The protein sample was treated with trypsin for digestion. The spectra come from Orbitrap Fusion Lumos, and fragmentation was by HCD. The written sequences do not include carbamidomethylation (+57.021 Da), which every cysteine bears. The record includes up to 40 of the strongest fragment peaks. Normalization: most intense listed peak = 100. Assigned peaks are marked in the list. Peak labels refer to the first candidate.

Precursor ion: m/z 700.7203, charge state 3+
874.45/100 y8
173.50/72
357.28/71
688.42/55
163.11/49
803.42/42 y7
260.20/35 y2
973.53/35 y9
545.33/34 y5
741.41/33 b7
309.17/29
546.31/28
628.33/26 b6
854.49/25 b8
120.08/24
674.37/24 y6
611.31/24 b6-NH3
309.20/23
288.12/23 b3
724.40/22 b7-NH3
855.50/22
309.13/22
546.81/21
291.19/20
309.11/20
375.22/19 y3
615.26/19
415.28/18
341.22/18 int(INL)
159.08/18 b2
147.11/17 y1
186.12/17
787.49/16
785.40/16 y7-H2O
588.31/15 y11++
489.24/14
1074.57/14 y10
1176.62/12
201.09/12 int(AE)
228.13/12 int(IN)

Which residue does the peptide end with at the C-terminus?
K (lysine).

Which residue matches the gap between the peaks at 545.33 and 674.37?
Peak-to-peak difference 129.04; matches glutamate (E), residue mass 129.04.

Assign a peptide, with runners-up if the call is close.
TGEINLLIATTVAEEGLDIK (secure)

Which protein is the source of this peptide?
Interferon-induced helicase C domain-containing protein 1 (Ifih1, Q8R5F7), residues 780 to 799.

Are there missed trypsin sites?
Zero.